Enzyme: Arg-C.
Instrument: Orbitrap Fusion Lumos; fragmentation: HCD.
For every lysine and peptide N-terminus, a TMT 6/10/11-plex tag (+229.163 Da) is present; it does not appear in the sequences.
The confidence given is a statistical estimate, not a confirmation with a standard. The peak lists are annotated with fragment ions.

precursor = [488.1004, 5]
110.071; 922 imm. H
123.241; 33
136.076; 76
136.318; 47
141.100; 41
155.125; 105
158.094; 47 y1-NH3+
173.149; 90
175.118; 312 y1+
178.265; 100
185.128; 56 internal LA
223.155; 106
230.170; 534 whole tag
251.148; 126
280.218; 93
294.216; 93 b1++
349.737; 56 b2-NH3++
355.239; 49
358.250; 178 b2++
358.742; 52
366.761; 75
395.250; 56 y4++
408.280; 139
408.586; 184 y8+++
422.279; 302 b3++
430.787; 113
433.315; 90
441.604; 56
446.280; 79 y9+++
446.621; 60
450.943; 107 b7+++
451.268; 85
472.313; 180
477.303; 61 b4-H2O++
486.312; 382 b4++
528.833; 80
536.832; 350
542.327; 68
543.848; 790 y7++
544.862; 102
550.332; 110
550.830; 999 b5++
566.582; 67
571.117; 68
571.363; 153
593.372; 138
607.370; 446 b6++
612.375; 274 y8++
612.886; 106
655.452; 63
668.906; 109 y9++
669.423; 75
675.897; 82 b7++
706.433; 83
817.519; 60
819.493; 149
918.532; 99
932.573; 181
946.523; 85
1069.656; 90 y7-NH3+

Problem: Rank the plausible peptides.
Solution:
- KQQQELHLALKQER (confident)